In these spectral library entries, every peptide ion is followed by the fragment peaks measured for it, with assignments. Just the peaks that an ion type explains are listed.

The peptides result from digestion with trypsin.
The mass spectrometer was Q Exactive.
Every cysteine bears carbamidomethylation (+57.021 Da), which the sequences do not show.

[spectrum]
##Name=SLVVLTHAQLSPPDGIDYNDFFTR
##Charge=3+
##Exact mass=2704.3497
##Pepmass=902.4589
"Product m/z","INTENSITY (%)","annotation"
"120.081","3","immonium F"
"173.128","20","a(2)"
"175.119","12","y(1)"
"201.124","21","b(2)"
"213.087","4","int PD"
"270.109","3","int PDG"
"282.181","4","b(3)-H2O"
"300.192","20","b(3)"
"310.141","5","int PPD"
"367.161","5","int PPDG"
"399.263","3","b(4)"
"570.306","23","y(4)"
"595.272","12","int PPDGID"
"730.324","13","y(12)^2"
"730.831","14","y(12)^2 isotope"
"732.440","4","b(7)-H2O"
"750.451","4","b(7)"
"769.851","5","y(13)-H2O^2"
"770.344","5","y(13)-NH3^2"
"778.855","95","y(13)^2"
"779.357","100","y(13)^2 isotope"
"799.378","10","y(6)"
"821.488","17","b(8)"
"949.545","19","b(9)"
"962.437","25","y(7)"
"1062.630","11","b(10)"
"1077.469","34","y(8)"
"1131.651","31","b(11)-H2O"
"1149.676","19","b(11)"
"1247.572","17","y(10)"
"1362.590","5","y(11)"
"1459.657","29","y(12)"
"1556.687","12","y(13)"
Match confidence: very high

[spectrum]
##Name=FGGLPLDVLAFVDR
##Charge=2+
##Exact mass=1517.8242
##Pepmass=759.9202
"Product m/z","INTENSITY (%)","annotation"
"120.081","14","immonium F"
"175.119","15","y(1)"
"177.102","2","a(2)"
"183.149","13","int LP-CO"
"205.097","19","b(2)"
"211.145","7","int LP"
"228.134","2","int GGL"
"262.119","70","b(3)"
"290.147","4","y(2)"
"326.172","16","int PLD"
"347.208","29","a(4)"
"375.205","2","b(4)"
"389.214","2","y(3)"
"425.240","8","int PLDV"
"444.261","2","a(5)"
"472.256","1","b(5)"
"536.283","9","y(4)"
"538.326","3","int PLDVL"
"572.820","8","y(10)^2"
"607.321","17","y(5)"
"609.363","1","int PLDVLA"
"720.404","20","y(6)"
"819.474","20","y(7)"
"934.501","26","y(8)"
"1047.582","14","y(9)"
"1127.614","2","y(10)-NH3"
"1144.639","100","y(10)"
Match confidence: very high

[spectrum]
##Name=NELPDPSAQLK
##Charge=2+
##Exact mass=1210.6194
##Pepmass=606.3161
"Product m/z","INTENSITY (%)","annotation"
"101.071","3","immonium Q"
"102.055","10","immonium E"
"129.102","23","y(1)-H2O"
"147.113","9","y(1)"
"167.080","3","int PS-H2O"
"185.092","4","int PS"
"213.086","13","int PD"
"216.098","42","a(2)"
"226.082","22","b(2)-H2O"
"227.065","3","b(2)-NH3"
"244.092","100","b(2)"
"322.191","3","y(6)^2"
"339.165","4","b(3)-H2O"
"340.151","9","b(3)-NH3"
"357.177","40","b(3)"
"370.244","3","y(3)-H2O"
"384.188","12","int PSAQ"
"388.255","4","y(3)"
"428.231","11","y(8)^2"
"459.294","3","y(4)"
"497.268","11","int PSAQL"
"596.265","12","int PDPSAQ"
"625.366","4","y(6)-H2O"
"643.376","95","y(6)"
"758.403","12","y(7)"
"855.455","79","y(8)"
"968.539","12","y(9)"
Match confidence: very high

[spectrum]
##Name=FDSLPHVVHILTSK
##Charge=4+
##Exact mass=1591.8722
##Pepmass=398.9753
"Product m/z","INTENSITY (%)","annotation"
"110.072","15","immonium H"
"120.081","100","immonium F"
"129.102","13","y(1)-H2O"
"130.086","5","y(1)-NH3"
"147.113","5","y(1)"
"203.065","5","int DS"
"234.145","12","y(2)"
"235.118","17","int PH"
"335.193","6","y(3)"
"350.218","4","int VHI"
"517.314","12","y(9)^2"
"565.839","12","y(10)^2"
"797.481","5","y(7)"
"896.552","5","y(8)"
Match confidence: very high

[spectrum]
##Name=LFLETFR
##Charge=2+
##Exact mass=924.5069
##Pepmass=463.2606
"Product m/z","INTENSITY (%)","annotation"
"120.081","100","immonium F"
"158.092","3","y(1)-NH3"
"175.119","23","y(1)"
"233.165","59","a(2)"
"261.160","18","b(2)"
"305.163","7","y(2)-NH3"
"406.208","4","y(3)-NH3"
"423.234","24","y(3)"
"552.276","35","y(4)"
"604.334","5","b(5)"
"665.360","94","y(5)"
"812.433","35","y(6)"
Match confidence: very high

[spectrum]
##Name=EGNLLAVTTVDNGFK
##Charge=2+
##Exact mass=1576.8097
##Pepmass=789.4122
"Product m/z","INTENSITY (%)","annotation"
"129.102","14","y(1)-H2O"
"172.073","11","int GN"
"283.105","46","b(3)-H2O"
"285.158","18","int GNL"
"301.113","82","b(3)"
"334.174","13","y(3)-NH3"
"396.188","16","b(4)-H2O"
"414.198","16","b(4)"
"465.246","23","y(4)"
"510.250","13","b(5)-NH3"
"580.275","21","y(5)"
"780.385","14","y(7)"
"881.435","56","y(8)"
"980.501","59","y(9)"
"1051.550","100","y(10)"
"1164.629","15","y(11)"
Match confidence: very high